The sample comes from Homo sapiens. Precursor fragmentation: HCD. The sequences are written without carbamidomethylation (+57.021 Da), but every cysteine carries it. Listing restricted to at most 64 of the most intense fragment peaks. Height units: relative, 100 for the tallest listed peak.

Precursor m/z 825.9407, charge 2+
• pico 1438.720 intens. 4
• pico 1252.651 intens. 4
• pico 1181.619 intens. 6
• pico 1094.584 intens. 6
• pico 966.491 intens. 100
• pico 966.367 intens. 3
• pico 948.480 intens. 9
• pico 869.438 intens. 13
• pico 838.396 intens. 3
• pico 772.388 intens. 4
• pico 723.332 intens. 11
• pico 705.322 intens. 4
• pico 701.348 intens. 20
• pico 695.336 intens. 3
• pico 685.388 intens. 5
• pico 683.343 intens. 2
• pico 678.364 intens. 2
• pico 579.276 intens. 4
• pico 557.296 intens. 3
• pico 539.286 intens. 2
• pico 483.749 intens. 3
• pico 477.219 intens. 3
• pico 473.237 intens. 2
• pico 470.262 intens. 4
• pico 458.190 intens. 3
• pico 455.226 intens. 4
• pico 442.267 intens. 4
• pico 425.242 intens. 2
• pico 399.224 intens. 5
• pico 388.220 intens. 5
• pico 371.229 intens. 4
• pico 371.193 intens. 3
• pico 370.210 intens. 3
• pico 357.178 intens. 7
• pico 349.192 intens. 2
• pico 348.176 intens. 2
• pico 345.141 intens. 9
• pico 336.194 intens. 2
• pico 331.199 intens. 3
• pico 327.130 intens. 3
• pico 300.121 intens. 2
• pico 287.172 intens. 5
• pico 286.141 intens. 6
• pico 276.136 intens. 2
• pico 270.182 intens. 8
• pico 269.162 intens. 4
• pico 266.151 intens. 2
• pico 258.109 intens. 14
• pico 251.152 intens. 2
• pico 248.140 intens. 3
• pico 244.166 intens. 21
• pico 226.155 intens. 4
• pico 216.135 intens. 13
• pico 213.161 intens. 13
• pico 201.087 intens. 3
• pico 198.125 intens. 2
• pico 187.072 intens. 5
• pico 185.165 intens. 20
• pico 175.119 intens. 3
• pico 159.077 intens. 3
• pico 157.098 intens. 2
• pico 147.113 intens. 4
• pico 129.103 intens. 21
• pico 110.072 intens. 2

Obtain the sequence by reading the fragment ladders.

Precursor record: m/z 825.9407 | charge 2+ | neutral mass 1649.867 Da.

y-ion ladder, read starting at the C-terminus, from H2O plus a proton (19.018):
y1 147.113: +128.095 = K
y2 244.166: +97.053 = P
y3 331.199: +87.033 = S
y4 388.220: +57.021 = G
y? 701.348: +313.128 = an unresolved gap
y? 772.388: +71.040 = A
y? 869.438: +97.050 = P
y? 966.491: +97.053 = P
y? 1094.584: +128.093 = K
y? 1181.619: +87.035 = S
y? 1252.651: +71.032 = A
y? 1438.720: +186.069 = a mass that would fit W, or A + D, or E + G
Delta (MH+ - last y): 212.15 = a mass that would fit L/I + V

The b series goes from the N-terminus, and its starting value is a proton (1.007):
b2 213.161: +212.154 = a mass that would fit L/I + V
b3 270.182: +57.021 = G
b4 399.224: +129.042 = E
b5 470.262: +71.038 = A
b6 557.296: +87.034 = S
b7 685.388: +128.092 = K

Result: [212.154]GEASKPPA[313.128]GSPK, incomplete where a mass is shown.

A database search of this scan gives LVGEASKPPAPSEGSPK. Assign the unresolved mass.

212.154 Da is LV, whose residues add up to 212.152.
313.128 Da is PSE, whose residues add up to 313.127.
The peptide's calculated mass is 1649.862 Da.

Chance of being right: 99%
Assigned peaks:
  129.103 y1-H2O
  147.113 y1
  157.098 int(VG)
  159.077 int(AS)
  185.165 a2
  187.072 int(GE)
  198.125 int(SK-H2O)
  201.087 int(EA)
  213.161 b2
  216.135 int(SK)
  226.155 y2-H2O
  244.166 y2
  258.109 int(GEA)
  266.151 int(PPA)
  269.162 int(ASK-H2O)
  270.182 b3
  286.141 int(VGE)
  287.172 int(ASK)
  331.199 y3
  345.141 int(GEAS)
  357.178 int(VGEA)
  370.210 y4-H2O
  371.193 y4-NH3
  371.229 a4
  388.220 y4
  399.224 b4
  442.267 a5
  458.190 int(PSEGS)
  470.262 b5
  483.749 y10++
  539.286 b6-H2O
  557.296 b6
  579.276 int(PPAPSE)
  683.343 y7-H2O
  685.388 b7
  701.348 y7
  772.388 y8
  869.438 y9
  948.480 y10-H2O
  966.491 y10
  1094.584 y11
  1181.619 y12
  1252.651 y13
  1438.720 y15